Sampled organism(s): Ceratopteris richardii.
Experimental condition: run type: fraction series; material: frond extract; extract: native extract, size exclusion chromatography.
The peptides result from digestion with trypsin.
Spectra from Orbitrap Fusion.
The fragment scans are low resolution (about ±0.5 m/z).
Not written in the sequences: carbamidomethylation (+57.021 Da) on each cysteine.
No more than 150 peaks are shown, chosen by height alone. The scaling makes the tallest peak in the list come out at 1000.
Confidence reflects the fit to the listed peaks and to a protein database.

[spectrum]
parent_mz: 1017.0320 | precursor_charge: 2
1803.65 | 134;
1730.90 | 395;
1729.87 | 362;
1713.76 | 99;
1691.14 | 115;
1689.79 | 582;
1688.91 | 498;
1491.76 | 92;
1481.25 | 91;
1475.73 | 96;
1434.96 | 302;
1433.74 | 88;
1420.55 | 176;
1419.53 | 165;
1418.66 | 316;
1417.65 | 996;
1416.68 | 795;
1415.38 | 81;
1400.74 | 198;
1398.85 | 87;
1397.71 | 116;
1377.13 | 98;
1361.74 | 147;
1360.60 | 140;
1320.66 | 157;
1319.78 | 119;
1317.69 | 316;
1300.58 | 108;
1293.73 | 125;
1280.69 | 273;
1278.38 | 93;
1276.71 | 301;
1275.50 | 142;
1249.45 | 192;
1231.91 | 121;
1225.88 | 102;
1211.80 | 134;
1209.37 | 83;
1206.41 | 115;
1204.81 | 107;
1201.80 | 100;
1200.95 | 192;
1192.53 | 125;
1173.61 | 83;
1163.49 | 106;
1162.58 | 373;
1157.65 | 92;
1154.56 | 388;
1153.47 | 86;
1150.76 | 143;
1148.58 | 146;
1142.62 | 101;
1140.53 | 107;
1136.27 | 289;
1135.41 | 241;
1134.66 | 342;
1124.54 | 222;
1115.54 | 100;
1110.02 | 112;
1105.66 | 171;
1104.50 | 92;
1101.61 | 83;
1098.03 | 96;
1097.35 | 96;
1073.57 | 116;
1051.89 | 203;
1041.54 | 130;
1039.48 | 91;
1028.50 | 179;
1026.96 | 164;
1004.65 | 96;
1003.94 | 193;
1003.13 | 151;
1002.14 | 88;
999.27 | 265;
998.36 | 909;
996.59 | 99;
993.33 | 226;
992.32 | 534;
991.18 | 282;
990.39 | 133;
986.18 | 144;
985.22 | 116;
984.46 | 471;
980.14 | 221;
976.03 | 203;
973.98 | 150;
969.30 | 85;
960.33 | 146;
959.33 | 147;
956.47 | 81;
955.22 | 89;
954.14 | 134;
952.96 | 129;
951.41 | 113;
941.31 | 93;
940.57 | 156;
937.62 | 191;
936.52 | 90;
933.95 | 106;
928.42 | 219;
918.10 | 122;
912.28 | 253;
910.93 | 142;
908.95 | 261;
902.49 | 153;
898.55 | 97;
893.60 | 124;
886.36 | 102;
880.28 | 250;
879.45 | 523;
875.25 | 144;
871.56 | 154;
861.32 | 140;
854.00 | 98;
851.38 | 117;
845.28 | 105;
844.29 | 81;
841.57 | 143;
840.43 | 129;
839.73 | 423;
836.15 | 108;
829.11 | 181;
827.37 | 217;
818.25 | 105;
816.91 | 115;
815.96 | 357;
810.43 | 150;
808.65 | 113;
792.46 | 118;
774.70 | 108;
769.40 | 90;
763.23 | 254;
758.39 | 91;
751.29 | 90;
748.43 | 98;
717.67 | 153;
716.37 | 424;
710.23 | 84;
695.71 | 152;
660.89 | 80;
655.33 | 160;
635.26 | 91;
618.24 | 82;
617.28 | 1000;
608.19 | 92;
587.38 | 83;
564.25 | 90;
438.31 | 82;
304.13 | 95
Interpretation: SEKPTSQLGLIYVPTDER
Assignment confidence: firm, 99%
Formula: C89H145N23O31
Error: +0.9 ppm
Explained intensity: 29%
Bond coverage: 10 of 17
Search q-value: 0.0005
Protein's organism: Ceratopteris richardii
Measured neutral mass: 2032.049 Da
Residues the ladder does not order: S1-E2, P4-Q7, P14-D16, E17-R18
Assignments: [(304.13, "y2"), (617.28, "y5"), (618.24, "y5 iso1"), (716.37, "y6"), (758.39, "b7"), (871.56, "b8"), (879.45, "y7"), (880.28, "y7 iso1"), (908.95, "y16++"), (928.42, "b9"), (992.32, "y8"), (993.33, "y8 iso1"), (1041.54, "b10"), (1105.66, "y9"), (1154.56, "b11"), (1162.58, "y10"), (1163.49, "y10 iso1"), (1317.69, "b12"), (1416.68, "b13"), (1688.91, "y15"), (1689.79, "y15 iso1"), (1729.87, "b16"), (1730.90, "b16 iso1")]